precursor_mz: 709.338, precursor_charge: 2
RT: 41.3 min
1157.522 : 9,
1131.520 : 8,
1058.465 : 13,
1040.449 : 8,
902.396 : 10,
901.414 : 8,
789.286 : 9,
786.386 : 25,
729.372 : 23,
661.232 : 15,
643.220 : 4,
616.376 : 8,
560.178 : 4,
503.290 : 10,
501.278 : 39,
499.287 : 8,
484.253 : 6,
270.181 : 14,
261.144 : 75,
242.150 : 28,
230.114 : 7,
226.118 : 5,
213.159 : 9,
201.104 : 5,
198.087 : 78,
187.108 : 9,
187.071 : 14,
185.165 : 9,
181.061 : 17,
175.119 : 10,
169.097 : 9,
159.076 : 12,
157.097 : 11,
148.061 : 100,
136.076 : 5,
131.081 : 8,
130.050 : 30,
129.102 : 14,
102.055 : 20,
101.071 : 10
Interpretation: GVIQTGEEEDVIE (prob. 99%)
Chemical formula: C59H96N14O26 | Calculated monoisotopic mass: 1416.6620 Da | Backbone bonds with an ion: 6 of 12 | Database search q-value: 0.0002 | Protein match: Flagellar motor switch protein FliG (fliG, O25119)
Peak assignments:
1157.522 : 9 <b11>,
1131.520 : 8 <?>,
1058.465 : 13 <b10>,
1040.449 : 8 <b10-H2O>,
902.396 : 10 <?>,
901.414 : 8 <?>,
789.286 : 9 <?>,
786.386 : 25 <?>,
729.372 : 23 <?>,
661.232 : 15 <?>,
643.220 : 4 <?>,
616.376 : 8 <?>,
560.178 : 4 <?>,
503.290 : 10 <?>,
501.278 : 39 <?>,
499.287 : 8 <b5>,
484.253 : 6 <?>,
270.181 : 14 <b3>,
261.144 : 75 <y2>,
242.150 : 28 <?>,
230.114 : 7 <?>,
226.118 : 5 <?>,
213.159 : 9 <?>,
201.104 : 5 <?>,
198.087 : 78 <?>,
187.108 : 9 <?>,
187.071 : 14 <?>,
185.165 : 9 <?>,
181.061 : 17 <?>,
175.119 : 10 <?>,
169.097 : 9 <?>,
159.076 : 12 <?>,
157.097 : 11 <b2>,
148.061 : 100 <y1>,
136.076 : 5 <?>,
131.081 : 8 <?>,
130.050 : 30 <y1-H2O>,
129.102 : 14 <a2>,
102.055 : 20 <immonium E>,
101.071 : 10 <immonium Q>

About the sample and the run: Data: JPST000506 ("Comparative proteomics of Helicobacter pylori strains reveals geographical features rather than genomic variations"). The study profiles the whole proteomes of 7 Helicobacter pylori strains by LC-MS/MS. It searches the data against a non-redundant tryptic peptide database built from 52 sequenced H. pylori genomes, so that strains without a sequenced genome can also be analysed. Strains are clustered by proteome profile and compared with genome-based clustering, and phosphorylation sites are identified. Conditions of this sample: organism: Helicobacter pylori. Protein digestion was performed with trypsin.